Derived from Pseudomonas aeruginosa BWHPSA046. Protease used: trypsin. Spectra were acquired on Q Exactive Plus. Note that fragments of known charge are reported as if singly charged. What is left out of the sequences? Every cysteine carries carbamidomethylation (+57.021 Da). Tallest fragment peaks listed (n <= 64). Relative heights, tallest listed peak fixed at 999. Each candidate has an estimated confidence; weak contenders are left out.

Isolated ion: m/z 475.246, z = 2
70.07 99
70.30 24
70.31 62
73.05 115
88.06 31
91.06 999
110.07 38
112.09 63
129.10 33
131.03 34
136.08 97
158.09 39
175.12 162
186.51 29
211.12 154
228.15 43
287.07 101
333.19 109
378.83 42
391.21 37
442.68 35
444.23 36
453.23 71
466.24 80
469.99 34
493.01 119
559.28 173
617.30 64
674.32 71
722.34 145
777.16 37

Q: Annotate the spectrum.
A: 175.12 [y(1) +R], 333.19 [y(3) +GT], 559.28 [y(5) +PE], 722.34 [y(6) +Y], 228.15 [b(2) +AR], 391.21 [b(3) +Y], 617.30 [b(5) +PE], 674.32 [b(6) +G], 158.09 [y(1)-NH3], 444.23 [y(4)-H2O], 211.12 [b(2)-NH3], 466.24 [prec-H2O 2+], 70.07 [P immonium], 112.09 [R-NH3 immonium], 136.08 [Y immonium]

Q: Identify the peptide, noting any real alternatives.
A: ARYPEGTR 0.99

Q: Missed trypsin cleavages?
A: The sequence shows 1: after R2.

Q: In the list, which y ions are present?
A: y1, y3, y5 and y6.